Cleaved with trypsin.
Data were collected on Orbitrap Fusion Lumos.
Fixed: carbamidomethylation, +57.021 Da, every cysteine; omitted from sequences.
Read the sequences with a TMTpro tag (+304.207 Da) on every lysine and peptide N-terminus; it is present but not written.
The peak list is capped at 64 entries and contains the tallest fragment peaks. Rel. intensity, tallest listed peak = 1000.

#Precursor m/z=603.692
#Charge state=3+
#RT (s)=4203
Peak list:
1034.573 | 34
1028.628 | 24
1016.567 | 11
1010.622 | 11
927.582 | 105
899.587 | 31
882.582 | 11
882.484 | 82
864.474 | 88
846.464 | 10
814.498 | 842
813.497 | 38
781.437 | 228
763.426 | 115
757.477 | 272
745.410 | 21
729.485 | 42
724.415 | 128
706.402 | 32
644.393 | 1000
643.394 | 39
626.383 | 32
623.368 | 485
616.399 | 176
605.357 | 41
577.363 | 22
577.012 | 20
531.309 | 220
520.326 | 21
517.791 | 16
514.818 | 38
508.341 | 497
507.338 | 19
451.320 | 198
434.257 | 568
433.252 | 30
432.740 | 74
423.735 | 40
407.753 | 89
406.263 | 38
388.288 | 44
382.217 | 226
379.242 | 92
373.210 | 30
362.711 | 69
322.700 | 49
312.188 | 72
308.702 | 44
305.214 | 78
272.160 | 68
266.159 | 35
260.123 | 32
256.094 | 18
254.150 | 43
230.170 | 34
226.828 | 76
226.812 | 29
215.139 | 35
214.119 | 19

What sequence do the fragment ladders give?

Precursor: m/z 603.692; charge: 3+; neutral mass: 1808.054 Da.

y-ion ladder, read starting at the C-terminus, from H2O plus a proton (19.018):
y1 451.320: +432.302 = K(+304.21)
y2 508.341: +57.021 = G
y3 623.368: +115.027 = tentatively D
y4 724.415: +101.047 = T
y5 781.437: +57.022 = G
y6 882.484: +101.047 = T
Gap from the last y ion to MH+: 926.58 = an unread stretch

We read the b series from the N-terminus, starting from a proton (1.007):
b1 434.257: +433.250 = E with the terminal +304.21
b2 531.309: +97.052 = P
b3 644.393: +113.084 = L/I
b4 757.477: +113.084 = L/I
b5 814.498: +57.021 = G
b6 927.582: +113.084 = L/I
b7 1028.628: +101.046 = T

Reading, N- to C-terminus: EPLLGLTGT{115.027}GK (unresolved stretches are given as masses). L is written for L/I.

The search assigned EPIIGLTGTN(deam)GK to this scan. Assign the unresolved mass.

N(deam) accounts for the 115.027 gap (calc. 115.027).
Its calculated mass is 1808.054 Da, and the precursor gives 1808.054.

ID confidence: firm
Fragment assignments: 215.139 = int(LT), 254.150 = int(GLT-H2O), 260.123 = int(TGT), 272.160 = int(GLT), 305.214 = whole tag, 312.188 = y3^2, 362.711 = y4^2, 373.210 = int(LTGT), 382.217 = y5-H2O^2, 406.263 = a1, 432.740 = y6-H2O^2, 434.257 = b1, 451.320 = y1, 508.341 = y2, 517.791 = y8-H2O^2, 531.309 = b2, 605.357 = y3-H2O, 616.399 = a3, 623.368 = y3, 626.383 = b3-H2O, 644.393 = b3, 706.402 = y4-H2O, 724.415 = y4, 729.485 = a4, 757.477 = b4, 763.426 = y5-H2O, 781.437 = y5, 814.498 = b5, 864.474 = y6-H2O, 882.484 = y6, 899.587 = a6, 927.582 = b6, 1010.622 = b7-H2O, 1028.628 = b7, 1034.573 = y8-H2O